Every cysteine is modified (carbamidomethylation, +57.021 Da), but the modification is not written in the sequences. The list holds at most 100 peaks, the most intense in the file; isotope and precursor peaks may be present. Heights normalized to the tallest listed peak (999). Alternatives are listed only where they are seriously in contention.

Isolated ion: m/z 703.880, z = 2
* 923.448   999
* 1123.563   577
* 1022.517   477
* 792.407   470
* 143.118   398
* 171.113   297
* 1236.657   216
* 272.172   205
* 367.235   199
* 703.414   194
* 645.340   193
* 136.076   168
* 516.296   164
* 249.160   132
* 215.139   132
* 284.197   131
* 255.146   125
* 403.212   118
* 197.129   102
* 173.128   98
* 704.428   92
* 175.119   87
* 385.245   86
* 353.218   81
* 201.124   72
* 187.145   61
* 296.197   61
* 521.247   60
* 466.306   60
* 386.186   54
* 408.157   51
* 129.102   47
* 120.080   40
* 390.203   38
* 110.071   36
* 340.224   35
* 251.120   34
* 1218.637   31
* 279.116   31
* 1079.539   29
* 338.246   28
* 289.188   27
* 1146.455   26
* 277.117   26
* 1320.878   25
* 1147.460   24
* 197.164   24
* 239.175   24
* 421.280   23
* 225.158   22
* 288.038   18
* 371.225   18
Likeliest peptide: GILTVMFELMPR (high)
Bonds covered: 10 of 11
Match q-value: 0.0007
Precursor neutral mass: 1405.745 Da
Ions assigned: 120.080 immonium F | 143.118 a2 | 171.113 b2 | 173.128 int TV-CO | 175.119 y1 | 187.145 int LT-CO | 197.129 int LT-H2O | 201.124 int TV | 215.139 int LT | 251.120 int MF-CO | 255.146 y2-NH3 | 272.172 y2 | 277.117 int FE | 279.116 int MF | 284.197 b3 | 367.235 b4-H2O | 385.245 b4 | 386.186 y3-NH3 | 390.203 int FEL | 403.212 y3 | 408.157 int MFE | 466.306 b5-H2O | 516.296 y4 | 521.247 int MFEL | 645.340 y5 | 792.407 y6 | 923.448 y7 | 1022.517 y8 | 1123.563 y9 | 1218.637 y10-H2O | 1236.657 y10

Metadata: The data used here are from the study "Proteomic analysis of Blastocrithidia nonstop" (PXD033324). Conditions of this sample: organism: Blastocrithidia nonstop; strain: p57; material: cells; extract: tryptic peptides (FASP). The peptides come from proteins digested with trypsin. Data were collected with HCD fragmentation on LTQ Orbitrap Elite.